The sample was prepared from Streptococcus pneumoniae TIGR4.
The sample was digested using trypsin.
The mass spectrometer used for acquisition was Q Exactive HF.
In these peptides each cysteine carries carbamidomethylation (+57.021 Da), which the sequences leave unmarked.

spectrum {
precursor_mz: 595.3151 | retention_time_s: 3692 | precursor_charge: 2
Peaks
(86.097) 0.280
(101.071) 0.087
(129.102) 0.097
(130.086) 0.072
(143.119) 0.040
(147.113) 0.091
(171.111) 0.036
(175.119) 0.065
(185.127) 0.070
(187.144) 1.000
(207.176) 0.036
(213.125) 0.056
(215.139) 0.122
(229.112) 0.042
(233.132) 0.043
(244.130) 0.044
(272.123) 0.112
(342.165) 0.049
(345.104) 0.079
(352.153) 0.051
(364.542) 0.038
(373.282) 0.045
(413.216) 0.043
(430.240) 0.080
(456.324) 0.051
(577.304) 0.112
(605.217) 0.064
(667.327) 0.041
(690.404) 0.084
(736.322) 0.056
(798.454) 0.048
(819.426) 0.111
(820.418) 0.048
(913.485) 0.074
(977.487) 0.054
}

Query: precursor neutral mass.
Evaluating 2 × (m/z − 1.00728) gives 1188.616 Da.

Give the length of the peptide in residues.
11 residues.

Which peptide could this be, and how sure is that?
GDVVEIFPASR [99%]

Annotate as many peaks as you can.
- y1, 175.12
- y4, 430.24
- y5, 577.30
- y6, 690.40
- y7, 819.43
- b3, 272.12
- y4-NH3, 413.22
- a3, 244.13
- immonium L/I, 86.10